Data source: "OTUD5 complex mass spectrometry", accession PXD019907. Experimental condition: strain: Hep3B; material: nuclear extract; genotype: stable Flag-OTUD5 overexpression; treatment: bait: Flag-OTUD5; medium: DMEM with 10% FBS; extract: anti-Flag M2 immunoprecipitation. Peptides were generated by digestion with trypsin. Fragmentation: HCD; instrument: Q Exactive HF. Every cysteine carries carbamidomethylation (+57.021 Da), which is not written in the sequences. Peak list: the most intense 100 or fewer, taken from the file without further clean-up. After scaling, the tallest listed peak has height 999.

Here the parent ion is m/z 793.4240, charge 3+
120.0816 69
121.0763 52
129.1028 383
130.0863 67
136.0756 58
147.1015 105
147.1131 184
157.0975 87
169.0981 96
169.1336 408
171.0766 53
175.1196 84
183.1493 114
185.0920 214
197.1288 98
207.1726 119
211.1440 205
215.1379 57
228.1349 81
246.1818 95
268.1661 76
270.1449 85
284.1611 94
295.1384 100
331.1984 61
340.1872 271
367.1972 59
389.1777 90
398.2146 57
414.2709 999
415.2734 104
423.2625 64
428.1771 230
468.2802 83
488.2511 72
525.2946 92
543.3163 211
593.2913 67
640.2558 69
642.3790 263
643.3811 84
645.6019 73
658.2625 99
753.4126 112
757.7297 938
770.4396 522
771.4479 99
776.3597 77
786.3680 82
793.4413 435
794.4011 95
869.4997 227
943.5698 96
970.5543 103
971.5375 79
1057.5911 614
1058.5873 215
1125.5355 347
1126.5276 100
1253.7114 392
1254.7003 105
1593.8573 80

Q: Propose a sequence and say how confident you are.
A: PSQDTEKPLEPVSTVQVEPAVK
Match probability: 99%

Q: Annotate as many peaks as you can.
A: 414.2709 = y4; 1057.5911 = y10; 770.4396 = y7; 169.1336 = internal PV-CO; 1253.7114 = y12; 129.1028 = y1-H2O; 1125.5355 = b10; 340.1872 = internal PLE; 642.3790 = y6; 428.1771 = b4; 869.4997 = y8; 1058.5873 = y10 13C; 185.0920 = b2; 543.3163 = y5; 211.1440 = internal PL; 147.1131 = y1; 183.1493 = internal PL-CO; 753.4126 = y7-NH3; 415.2734 = y4 13C; 970.5543 = y9; 295.1384 = b3-H2O; 771.4479 = y7 13C; 658.2625 = b6; 197.1288 = internal PV; 169.0981 = internal PA; 246.1818 = y2; 284.1611 = internal PVS; 525.2946 = y5-H2O; 157.0975 = a2; 643.3811 = y6 13C; 468.2802 = internal EKPL; 786.3680 = b7; 228.1349 = internal VQ; 268.1661 = internal PAV; 640.2558 = b6-H2O; 130.0863 = y1-NH3

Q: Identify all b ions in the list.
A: b2, b4, b6, b7 and b10.

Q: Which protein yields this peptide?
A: Protein PRRC2C (PRRC2C, Q9Y520), residues 1099 to 1120.

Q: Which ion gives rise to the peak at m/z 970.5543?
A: The ion y9 accounts for m/z 970.5543: the last 9 residues (TVQVEPAVK), charge 1+.

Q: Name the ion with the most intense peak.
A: That's y4 at m/z 414.2709, in other words the last 4 residues (PAVK), charge 1+.